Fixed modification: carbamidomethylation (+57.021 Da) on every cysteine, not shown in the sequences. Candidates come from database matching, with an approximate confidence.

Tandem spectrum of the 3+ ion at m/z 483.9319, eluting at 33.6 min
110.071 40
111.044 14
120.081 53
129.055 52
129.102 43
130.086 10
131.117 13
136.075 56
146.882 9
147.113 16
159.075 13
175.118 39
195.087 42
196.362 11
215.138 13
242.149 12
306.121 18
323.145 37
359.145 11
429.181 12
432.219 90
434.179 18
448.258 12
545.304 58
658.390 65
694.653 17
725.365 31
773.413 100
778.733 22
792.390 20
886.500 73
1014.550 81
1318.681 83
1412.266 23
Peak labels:
y1: 175.118
y3: 432.219
y4: 545.304
y5: 658.390
y6: 773.413
y7: 886.500
y8: 1014.550
b2: 242.149
b7: 792.390
y11-H2O: 1318.681
GH internal: 195.087
QGH internal: 323.145
imm H: 110.071
Assignment: IQGHQIDLIQER [0.99]
Chemical formula: C62H104N20O20
Monoisotopic mass: 1448.7736 Da
Source protein: B box-type domain-containing protein (GSPATT00028657001, A0BGF5)
Taxon: Paramecium tetraurelia
Precursor neutral mass: 1448.774 Da

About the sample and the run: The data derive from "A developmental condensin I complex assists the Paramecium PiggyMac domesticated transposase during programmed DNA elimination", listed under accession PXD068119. Origin (species): Paramecium tetraurelia. Protein cleavage by trypsin. Acquisition was done on timsTOF Pro 2.